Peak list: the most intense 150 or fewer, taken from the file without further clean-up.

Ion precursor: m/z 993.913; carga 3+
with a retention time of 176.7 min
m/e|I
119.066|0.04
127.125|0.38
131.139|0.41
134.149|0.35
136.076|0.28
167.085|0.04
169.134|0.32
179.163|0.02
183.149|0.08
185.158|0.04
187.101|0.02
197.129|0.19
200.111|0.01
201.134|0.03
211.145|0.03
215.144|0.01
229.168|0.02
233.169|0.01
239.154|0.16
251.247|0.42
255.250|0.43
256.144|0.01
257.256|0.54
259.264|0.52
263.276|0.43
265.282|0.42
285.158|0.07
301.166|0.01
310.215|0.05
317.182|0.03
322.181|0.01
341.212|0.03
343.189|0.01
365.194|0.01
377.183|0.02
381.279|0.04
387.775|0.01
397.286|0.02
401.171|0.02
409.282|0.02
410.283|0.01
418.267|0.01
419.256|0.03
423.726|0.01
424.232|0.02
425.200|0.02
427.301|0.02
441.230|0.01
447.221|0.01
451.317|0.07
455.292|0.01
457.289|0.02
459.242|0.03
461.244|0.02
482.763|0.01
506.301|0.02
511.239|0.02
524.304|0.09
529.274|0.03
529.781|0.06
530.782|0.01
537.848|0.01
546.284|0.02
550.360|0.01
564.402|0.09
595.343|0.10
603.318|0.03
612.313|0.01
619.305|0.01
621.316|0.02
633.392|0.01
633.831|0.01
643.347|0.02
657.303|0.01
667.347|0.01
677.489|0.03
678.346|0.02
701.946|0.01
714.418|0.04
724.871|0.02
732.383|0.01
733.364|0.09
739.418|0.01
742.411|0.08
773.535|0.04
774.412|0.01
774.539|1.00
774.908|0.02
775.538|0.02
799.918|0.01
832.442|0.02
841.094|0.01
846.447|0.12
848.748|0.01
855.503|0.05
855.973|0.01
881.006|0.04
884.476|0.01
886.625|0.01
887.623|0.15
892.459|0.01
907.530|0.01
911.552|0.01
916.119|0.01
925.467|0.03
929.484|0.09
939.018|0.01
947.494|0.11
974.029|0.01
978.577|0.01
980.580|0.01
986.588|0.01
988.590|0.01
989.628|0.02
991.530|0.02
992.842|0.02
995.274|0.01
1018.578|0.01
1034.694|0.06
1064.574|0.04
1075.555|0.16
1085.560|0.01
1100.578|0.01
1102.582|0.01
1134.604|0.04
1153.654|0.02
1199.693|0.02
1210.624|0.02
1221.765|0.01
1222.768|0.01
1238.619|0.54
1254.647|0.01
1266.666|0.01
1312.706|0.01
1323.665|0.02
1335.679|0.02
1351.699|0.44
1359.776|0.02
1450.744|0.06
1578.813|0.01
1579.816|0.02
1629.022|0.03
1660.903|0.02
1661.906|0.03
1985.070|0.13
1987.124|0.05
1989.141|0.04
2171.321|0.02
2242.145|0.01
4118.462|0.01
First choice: (tmtpro)-NPC(cam)GLTQYIPVLVDAFLPLLK(tmtpro)
Reliability: 0.99
Next best: none
Mods: a TMTpro tag on the N-terminus, carbamidomethylation on C3 and a TMTpro tag on K21
Chemical formula: C128[13C]14H229N27[15N]4O35S
Theoretical neutral mass: 2978.7164 Da
Share of listed intensity explained: 45%
Order not shown by the fragments: P2-G4, P10-L12, V13-A15
Annotated peaks: 451.317: y1, 564.402: y2, 677.489: y3, 774.539: y4, 387.775: y4^2, 887.623: y5, 1034.694: y6, 1629.022: y12, 419.256: b1, 733.364: b4, 846.447: b5, 947.494: b6, 1075.555: b7, 1238.619: b8, 1351.699: b9, 1660.903: b12, 929.484: b6-H2O, 1210.624: a8, 310.215: internal IPV, 409.282: internal PVLV, 447.221: internal DAFL, 524.304: internal PVLVD, 595.343: internal PVLVDA, 657.303: internal PC(cam)GLTQ, 136.076: Imm-Y, 127.125: reporter, 131.139: reporter, 134.149: reporter, 410.283: internal PVLV iso1, 775.538: y4 iso1, 1661.906: b12 iso1

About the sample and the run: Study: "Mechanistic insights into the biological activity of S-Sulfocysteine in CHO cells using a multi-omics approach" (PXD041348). Sample origin: Cricetulus griseus. Sample details: run type: fraction series; strain: CHO-K1 GS; material: cells; extract: tryptic peptides, high pH reversed-phase fraction; fraction: fraction 4. Proteins were subjected to digestion with trypsin. The instrument used was timsTOF Pro.